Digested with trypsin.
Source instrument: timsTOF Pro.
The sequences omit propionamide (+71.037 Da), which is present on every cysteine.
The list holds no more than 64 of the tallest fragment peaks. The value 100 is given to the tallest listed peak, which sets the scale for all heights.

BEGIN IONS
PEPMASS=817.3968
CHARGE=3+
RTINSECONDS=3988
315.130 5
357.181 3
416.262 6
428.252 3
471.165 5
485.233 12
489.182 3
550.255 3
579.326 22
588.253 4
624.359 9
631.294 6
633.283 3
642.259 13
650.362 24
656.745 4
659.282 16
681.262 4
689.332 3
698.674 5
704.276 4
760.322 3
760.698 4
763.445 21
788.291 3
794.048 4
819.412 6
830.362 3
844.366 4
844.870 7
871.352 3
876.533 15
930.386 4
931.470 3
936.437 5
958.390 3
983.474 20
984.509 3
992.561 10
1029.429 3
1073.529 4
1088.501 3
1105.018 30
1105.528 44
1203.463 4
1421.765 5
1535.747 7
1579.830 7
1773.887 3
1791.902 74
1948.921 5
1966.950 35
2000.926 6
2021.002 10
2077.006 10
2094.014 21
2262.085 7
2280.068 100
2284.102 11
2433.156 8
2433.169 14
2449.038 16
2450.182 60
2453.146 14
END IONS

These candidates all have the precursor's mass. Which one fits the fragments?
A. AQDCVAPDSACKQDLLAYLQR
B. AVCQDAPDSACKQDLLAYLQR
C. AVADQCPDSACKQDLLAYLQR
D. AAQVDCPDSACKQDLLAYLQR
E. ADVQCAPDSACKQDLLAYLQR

C, namely AVADQCPDSACKQDLLAYLQR.

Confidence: 99%
Explained peaks: 315.13 is internal ADQ | 357.18 is b4+ | 416.26 is y3+ | 485.23 is b5+ | 579.33 is y4+ | 624.36 is y10++ | 642.26 is b6-NH3+ | 650.36 is y5+ | 659.28 is b6+ | 760.70 is y19+++ | 763.45 is y6+ | 844.37 is b15++ | 844.87 is b15++ isotope | 871.35 is b8+ | 876.53 is y7+ | 936.44 is b17++ | 958.39 is b9+ | 983.47 is y16++ | 1029.43 is b10+ | 1105.02 is y18++ | 1105.53 is y18++ isotope | 1203.46 is b11+ | 1421.77 is y11+ | 1579.83 is y13+ | 1773.89 is y15-H2O+ | 1791.90 is y15+ | 1948.92 is y16-NH3+ | 2077.01 is y17-NH3+ | 2094.01 is y17+ | 2262.09 is y19-H2O+ | 2280.07 is y19+ | 2450.18 is precursor+